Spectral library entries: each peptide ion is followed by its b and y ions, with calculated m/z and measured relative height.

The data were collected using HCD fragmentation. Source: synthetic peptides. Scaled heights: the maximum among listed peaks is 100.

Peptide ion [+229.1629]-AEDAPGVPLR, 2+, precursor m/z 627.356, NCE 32
[175.119,34] y1, [271.176,3] y5²⁺
[301.207,11] b1, [385.256,12] y3
[430.250,11] b2, [484.324,1] y4
[541.346,2] y5, [545.277,100] b3
[616.314,24] b4, [638.398,17] y6
[709.436,96] y7, [713.367,1] b5
[770.388,19] b6, [824.462,10] y8
[869.457,41] b7, [953.505,10] y9
[966.509,1] b8, [1079.593,10] b9

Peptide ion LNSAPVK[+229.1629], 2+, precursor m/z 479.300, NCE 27
[228.134,16] b2, [315.166,14] b3
[322.221,4] y4²⁺, [376.276,13] y1
[386.203,5] b4, [475.344,4] y2
[572.397,100] y3, [643.434,7] y4
[730.466,16] y5

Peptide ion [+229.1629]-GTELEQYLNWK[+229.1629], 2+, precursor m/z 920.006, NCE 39
[287.192,28] b1, [376.276,100] y1
[388.239,30] b2, [517.282,100] b3
[562.355,69] y2, [630.366,47] b4
[676.398,57] y3, [759.409,68] b5
[789.482,30] y4, [887.467,73] b6
[952.545,18] y5, [1050.531,39] b7
[1080.604,11] y6, [1163.615,19] b8
[1209.646,8] y7, [1277.657,18] b9
[1322.731,4] y8, [1451.773,1] y9
[1463.737,3] b10

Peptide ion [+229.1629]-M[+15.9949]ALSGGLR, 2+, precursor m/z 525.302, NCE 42
[175.119,100] y1, [288.203,4] y2
[345.224,3] y3, [377.206,7] b1
[402.246,21] y4, [448.243,7] b2
[489.278,20] y5, [561.327,5] b3
[602.362,21] y6, [673.399,71] y7
[762.402,16] b6